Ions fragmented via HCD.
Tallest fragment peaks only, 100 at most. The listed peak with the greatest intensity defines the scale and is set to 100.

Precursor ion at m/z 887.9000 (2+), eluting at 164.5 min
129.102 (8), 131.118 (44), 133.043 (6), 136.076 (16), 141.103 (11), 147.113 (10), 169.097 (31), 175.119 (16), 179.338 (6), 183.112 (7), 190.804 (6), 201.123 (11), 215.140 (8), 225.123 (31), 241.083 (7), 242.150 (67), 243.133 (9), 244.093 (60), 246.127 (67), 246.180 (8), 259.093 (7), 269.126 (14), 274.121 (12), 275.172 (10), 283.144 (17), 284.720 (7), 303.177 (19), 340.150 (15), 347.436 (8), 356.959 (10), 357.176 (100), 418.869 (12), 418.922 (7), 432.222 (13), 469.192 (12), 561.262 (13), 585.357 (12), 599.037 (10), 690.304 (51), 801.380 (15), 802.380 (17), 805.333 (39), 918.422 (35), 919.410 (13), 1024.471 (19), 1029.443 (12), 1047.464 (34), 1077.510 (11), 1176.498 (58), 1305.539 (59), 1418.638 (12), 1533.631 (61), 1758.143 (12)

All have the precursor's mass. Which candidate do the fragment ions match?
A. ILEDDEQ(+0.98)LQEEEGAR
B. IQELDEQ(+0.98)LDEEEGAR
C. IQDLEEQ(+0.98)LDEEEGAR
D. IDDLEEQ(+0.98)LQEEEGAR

C; IQDLEEQ(+0.98)LDEEEGAR.

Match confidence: near certain
Peak identities: y1+ 175.119; y3+ 303.177; y4+ 432.222; y5+ 561.262; y6+ 690.304; y7+ 805.333; y8+ 918.422; y9+ 1047.464; y10+ 1176.498; y11+ 1305.539; y12+ 1418.638; y13+ 1533.631; b2+ 242.150; b3+ 357.176; y9-H2O+ 1029.443; b2-NH3+ 225.123; b3-NH3+ 340.150; internal LE-CO 215.140; internal EE-H2O 241.083; internal LE 243.133; internal QD 244.093; internal EE 259.093